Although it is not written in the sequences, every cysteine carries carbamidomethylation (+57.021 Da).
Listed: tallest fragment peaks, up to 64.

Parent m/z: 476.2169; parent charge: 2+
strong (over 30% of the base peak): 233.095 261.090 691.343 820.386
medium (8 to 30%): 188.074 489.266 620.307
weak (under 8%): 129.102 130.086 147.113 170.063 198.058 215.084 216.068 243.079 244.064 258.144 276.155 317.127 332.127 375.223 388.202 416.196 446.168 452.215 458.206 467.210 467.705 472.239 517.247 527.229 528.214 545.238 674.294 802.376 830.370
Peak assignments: 147.113 = y1, 276.155 = y2, 375.223 = y3, 489.266 = y4, 620.307 = y5, 691.343 = y6, 820.386 = y7, 261.090 = b2, 332.127 = b3, 129.102 = y1-H2O, 130.086 = y1-NH3, 258.144 = y2-H2O, 472.239 = y4-NH3, 802.376 = y7-H2O, 243.079 = b2-H2O, 233.095 = a2, 467.210 = parent-H2O++, 467.705 = parent-NH3++, 317.127 = int AMN, 416.196 = int AMNV, 446.168 = int EAMN
Suggested sequence: MEAMNVEK (near certain)
Calculated monoisotopic mass: 950.4201 Da
Precursor mass error: -0.9 ppm
Cleavages seen: 7 of 7

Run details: Recorded for this sample: run type: standard. Fragmentation technique: HCD. Source: synthetic peptides.